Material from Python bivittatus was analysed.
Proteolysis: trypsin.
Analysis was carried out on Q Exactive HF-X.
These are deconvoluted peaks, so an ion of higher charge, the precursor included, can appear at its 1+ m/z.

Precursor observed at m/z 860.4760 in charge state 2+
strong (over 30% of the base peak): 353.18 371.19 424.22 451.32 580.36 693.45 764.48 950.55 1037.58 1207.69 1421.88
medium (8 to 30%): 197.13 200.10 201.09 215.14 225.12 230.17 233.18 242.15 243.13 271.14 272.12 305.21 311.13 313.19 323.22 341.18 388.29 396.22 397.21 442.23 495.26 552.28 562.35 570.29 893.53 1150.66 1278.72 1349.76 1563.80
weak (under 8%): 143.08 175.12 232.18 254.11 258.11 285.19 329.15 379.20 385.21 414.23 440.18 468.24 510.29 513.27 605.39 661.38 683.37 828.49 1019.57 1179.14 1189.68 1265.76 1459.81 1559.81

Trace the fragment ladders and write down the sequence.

The precursor at m/z 860.4760, charge 2+, has a neutral mass of 1718.937 Da.

Starting from water plus a proton (19.018), the y series reads from the C-terminus:
y1 451.32: +432.30 = K(+304.21)
y2 580.36: +129.04 = E
y3 693.45: +113.09 = L/I
y4 764.48: +71.03 = A
y5 893.53: +129.05 = E
y6 950.55: +57.02 = G
y7 1037.58: +87.03 = S
y8 1150.66: +113.08 = L/I
y9 1207.69: +57.03 = G
y10 1278.72: +71.03 = A
y11 1349.76: +71.04 = A
From the final y ion to the full peptide (MH+): 370.18 = a stretch that the mass alone does not identify

The b ladder begins at 1.007 (a proton) and is read from the N-terminus:
b2 243.13: +242.12 = possibly E + L/I (order not shown)
b3 371.19: +128.06 = Q
b4 442.23: +71.04 = A
b5 513.27: +71.04 = A
b6 570.29: +57.02 = G
b7 683.37: +113.08 = L/I

So far the sequence reads <242.12>QAAGLSGEALEK[TMTpro], with masses in place of the unread parts. Leu and Ile weigh the same, so both are written L.

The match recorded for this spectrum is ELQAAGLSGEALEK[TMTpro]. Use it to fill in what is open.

Gap 242.12 -> EL (242.127)
Peptide mass: 1718.938 Da (calculated).

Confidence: secure, 99%
Ions assigned: 451.32 y1 +K[TMTpro], 580.36 y2 +E, 693.45 y3 +L, 764.48 y4 +A, 893.53 y5 +E, 950.55 y6 +G, 1037.58 y7 +S, 1150.66 y8 +L, 1207.69 y9 +G, 1278.72 y10 +A, 1349.76 y11 +A, 243.13 b2 +EL, 371.19 b3 +Q, 442.23 b4 +A, 513.27 b5 +A, 570.29 b6 +G, 683.37 b7 +L, 562.35 y2-H2O, 1019.57 y7-H2O, 510.29 y7-H2O 2+, 1189.68 y9-H2O, 1459.81 y12-H2O, 225.12 b2-H2O, 353.18 b3-H2O, 424.22 b4-H2O, 495.26 b5-H2O, 552.28 b6-H2O, 215.14 a2, 414.23 a4, 143.08 int(AA), 200.10 int(QA), 201.09 int(EA), 242.15 int(LQ), 258.11 int(GEA), 271.14 int(QAA), 313.19 int(LQA), 305.21 cleaved tag